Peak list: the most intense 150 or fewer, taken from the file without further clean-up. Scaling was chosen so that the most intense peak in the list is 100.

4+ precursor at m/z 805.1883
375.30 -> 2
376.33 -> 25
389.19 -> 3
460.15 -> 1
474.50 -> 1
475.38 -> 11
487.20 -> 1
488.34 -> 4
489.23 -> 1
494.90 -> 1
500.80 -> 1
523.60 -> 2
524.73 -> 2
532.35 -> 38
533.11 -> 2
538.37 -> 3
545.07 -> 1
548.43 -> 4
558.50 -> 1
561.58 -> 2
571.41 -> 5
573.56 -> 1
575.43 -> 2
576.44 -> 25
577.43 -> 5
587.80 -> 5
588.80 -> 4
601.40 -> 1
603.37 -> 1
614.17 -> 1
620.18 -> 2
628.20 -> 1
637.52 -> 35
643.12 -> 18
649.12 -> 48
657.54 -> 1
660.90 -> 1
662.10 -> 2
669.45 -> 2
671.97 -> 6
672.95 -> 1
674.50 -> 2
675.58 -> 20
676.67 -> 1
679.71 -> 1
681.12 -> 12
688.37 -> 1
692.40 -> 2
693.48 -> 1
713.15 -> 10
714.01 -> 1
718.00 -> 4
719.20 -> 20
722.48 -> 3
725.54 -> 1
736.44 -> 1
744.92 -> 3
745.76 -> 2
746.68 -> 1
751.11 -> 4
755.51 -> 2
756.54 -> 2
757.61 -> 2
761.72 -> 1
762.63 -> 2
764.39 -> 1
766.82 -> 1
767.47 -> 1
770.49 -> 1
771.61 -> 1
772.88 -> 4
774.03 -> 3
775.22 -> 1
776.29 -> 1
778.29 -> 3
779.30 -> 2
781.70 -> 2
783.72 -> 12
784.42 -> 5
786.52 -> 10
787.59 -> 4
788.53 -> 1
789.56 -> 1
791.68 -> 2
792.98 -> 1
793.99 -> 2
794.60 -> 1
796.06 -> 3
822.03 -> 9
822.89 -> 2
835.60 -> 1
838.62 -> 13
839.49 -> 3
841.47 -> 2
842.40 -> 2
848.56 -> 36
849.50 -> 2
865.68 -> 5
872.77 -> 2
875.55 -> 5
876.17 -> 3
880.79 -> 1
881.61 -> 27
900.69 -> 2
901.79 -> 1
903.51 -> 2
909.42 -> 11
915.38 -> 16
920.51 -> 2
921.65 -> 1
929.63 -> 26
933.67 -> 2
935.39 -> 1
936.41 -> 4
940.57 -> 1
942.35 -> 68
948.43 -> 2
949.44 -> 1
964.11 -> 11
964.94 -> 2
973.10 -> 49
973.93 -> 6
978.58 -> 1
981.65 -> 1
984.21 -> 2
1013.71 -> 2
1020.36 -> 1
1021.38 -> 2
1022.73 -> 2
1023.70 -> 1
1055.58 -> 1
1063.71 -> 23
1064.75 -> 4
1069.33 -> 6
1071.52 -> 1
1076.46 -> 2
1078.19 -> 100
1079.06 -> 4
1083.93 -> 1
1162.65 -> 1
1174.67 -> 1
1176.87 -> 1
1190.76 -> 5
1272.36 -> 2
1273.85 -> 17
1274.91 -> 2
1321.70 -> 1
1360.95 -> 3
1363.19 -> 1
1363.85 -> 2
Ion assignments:
- y1 +K[TMT6plex], 376.33
- y2 +V, 475.38
- y3 +T, 576.44
- y4 +V, 675.58
- y5 +Y, 838.62
- y7 +PQ, 1063.71
- y7 2+, 532.35
- y9 +PL, 1273.85
- y9 2+, 637.52
- y10 +S, 1360.95
- y10 2+, 681.12
- b8 2+, 538.37
- b12 2+, 722.48
- b13 2+ +G, 751.11
- b14 2+ +A, 786.52
- b15 2+ +A, 822.03
- b16 2+ +S, 865.68
- b18 2+ +QS, 973.10
- b20 2+ +PL, 1078.19
- b22 2+ +PQ, 1190.76
- b23 2+ +Y, 1272.36
- b18-H2O 2+, 964.11
- b17 2+ or y16-H2O 2+, 929.63
- y3 M+1, 577.43
- y4 M+1, 676.67
- y5 M+1, 839.49
- y7 M+1, 1064.75
- y9 M+1, 1274.91
What it could be:
1) [TMT6plex]-QEPGEAPHVPATGAASQSPLPQYVTVK[TMT6plex], confident, 99%
Theoretical neutral mass: 3216.7185 Da
Precursor error: +1.7 ppm
Backbone bonds with an ion: 14 of 26
Protein's organism: Homo sapiens

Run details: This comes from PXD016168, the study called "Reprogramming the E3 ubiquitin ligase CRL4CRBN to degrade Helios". Taxon: Homo sapiens. Recorded for this sample: run type: fraction series; strain: Jurkat; material: cells; health: T-cell acute lymphoblastic leukemia cell line; time: 4 hours; tmt channels: vehicle (DMSO) x3, ALV1 1 µM, ALV2 1 µM; fraction: 20. Proteins were proteolysed with trypsin. The fragmentation method was CID, and the measurements were made on Orbitrap Fusion Lumos. The fragment scans are low resolution (about ±0.5 m/z).